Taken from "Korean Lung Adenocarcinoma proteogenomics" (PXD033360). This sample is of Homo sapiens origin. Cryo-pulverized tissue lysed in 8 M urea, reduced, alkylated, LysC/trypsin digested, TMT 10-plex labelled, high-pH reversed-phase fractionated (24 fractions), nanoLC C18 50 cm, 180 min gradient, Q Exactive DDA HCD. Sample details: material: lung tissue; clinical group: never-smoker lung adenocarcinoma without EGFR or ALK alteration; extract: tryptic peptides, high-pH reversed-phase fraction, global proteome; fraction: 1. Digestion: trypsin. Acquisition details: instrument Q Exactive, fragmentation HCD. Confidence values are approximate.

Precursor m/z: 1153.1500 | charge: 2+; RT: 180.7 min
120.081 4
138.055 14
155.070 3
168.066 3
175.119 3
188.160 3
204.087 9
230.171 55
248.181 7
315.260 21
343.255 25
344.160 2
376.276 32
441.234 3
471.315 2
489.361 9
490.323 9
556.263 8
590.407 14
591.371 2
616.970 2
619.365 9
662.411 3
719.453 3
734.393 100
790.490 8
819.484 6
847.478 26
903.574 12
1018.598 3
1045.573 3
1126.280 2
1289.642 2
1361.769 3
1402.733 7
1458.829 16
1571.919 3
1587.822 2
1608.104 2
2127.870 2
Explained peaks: 120.081: imm(F); 230.171: whole tag; 315.260: a(1); 343.255: b(1); 376.276: y(1); 441.234: int. PTLE; 489.361: y(2); 490.323: b(2); 556.263: int. PTLED; 590.407: y(3); 591.371: a(3); 619.365: b(3); 719.453: y(4); 734.393: b(4); 790.490: y(5); 819.484: a(5); 847.478: b(5); 903.574: y(6); 1018.598: y(7); 1045.573: b(7); 1361.769: y(10); 1402.733: b(10); 1458.829: y(11); 1571.919: y(12)
Suggested sequence: [+229.1629]-IFEDIPTLEDLAETLK[+229.1629], confident, 99%
PTMs: a TMT 6/10/11-plex tag on the N-terminus and a TMT 6/10/11-plex tag on K16
Elemental formula: C100[13C]8H175N19[15N]2O33
Precursor error: -0.7 ppm
Matched intensity: 86%
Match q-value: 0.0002
Protein: Gamma-interferon-inducible protein 16 (IFI16, Q16666)
Species: Homo sapiens